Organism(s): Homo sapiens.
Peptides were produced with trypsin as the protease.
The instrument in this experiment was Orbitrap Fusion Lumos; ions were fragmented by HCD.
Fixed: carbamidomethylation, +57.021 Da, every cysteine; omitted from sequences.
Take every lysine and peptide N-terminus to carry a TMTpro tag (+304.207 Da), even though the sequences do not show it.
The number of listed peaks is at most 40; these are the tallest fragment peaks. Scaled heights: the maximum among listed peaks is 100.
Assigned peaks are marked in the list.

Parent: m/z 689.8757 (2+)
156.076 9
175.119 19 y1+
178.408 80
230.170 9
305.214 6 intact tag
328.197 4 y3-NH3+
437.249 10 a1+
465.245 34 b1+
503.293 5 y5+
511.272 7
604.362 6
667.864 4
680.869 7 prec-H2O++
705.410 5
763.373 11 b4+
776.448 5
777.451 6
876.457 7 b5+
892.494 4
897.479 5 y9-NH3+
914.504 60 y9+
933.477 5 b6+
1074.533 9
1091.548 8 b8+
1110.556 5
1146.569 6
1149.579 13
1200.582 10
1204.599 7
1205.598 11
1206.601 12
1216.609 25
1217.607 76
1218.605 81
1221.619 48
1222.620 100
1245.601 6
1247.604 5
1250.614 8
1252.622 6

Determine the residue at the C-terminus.
R = arginine.

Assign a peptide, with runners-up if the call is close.
CPSNLGTGLR
Match confidence: 99%